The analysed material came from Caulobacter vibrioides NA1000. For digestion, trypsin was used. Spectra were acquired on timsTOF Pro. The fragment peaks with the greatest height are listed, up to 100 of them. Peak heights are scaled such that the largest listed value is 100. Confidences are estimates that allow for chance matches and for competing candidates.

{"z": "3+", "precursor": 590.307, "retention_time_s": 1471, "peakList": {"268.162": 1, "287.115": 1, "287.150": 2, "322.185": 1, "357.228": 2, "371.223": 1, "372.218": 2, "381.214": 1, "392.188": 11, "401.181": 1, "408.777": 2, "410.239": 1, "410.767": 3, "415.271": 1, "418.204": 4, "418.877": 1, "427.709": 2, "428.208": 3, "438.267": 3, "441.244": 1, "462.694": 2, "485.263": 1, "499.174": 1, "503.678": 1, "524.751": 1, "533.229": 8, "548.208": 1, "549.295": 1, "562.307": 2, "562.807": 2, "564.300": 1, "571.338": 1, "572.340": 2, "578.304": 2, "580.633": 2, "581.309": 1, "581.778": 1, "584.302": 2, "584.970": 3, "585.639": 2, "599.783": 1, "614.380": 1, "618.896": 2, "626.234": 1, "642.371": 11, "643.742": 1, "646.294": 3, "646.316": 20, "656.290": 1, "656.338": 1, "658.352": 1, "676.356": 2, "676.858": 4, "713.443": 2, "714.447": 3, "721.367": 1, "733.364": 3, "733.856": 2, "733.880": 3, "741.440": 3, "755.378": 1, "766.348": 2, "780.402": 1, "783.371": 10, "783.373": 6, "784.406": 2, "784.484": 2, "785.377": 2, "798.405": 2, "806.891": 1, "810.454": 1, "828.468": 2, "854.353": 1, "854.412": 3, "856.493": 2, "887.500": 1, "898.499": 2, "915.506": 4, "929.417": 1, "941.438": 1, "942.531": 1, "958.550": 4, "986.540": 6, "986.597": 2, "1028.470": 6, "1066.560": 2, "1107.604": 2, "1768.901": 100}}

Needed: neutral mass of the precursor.
1767.899 Da, from (m/z − 1.00728) × 3.

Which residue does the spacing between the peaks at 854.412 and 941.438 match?
Taking the difference yields 87.026, in agreement with serine (S), residue mass 87.032.

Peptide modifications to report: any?
No modification to report.

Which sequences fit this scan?
FRPGLAVSSAHIDNER
How sure: 0.99

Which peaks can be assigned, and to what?
b2-NH3: 287.150
int AHI: 322.185
b7²⁺: 371.223
y6²⁺: 392.188
y3-NH3: 401.181
y3: 418.204
y7²⁺: 427.709
b10-NH3²⁺: 485.263
y4: 533.229
b11²⁺: 562.307
b11²⁺ isotope: 562.807
b5: 571.338
precursor-H2O³⁺: 584.302
y11²⁺: 599.783
a6: 614.380
b6: 642.371
y5: 646.316
y12²⁺: 656.338
b13²⁺: 676.356
a7: 713.443
y14²⁺: 733.364
b7: 741.440
y6-NH3: 766.348
y6: 783.373
b8-H2O: 810.454
b8: 828.468
y7: 854.412
b9: 915.506
y8: 941.438
a10: 958.550
b10: 986.540
y9: 1028.470
precursor: 1768.901

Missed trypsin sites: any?
Missed cleavages: none.

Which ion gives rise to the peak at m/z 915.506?
m/z 915.506, ion b9, the first 9 residues (FRPGLAVSS), charge 1+.

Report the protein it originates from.
LacI-family transcriptional regulator (CCNA_01699, A0A0H3CA26), residues 149 to 164.

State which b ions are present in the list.
b5, b6, b7, b8, b9, b10, b11 and b13.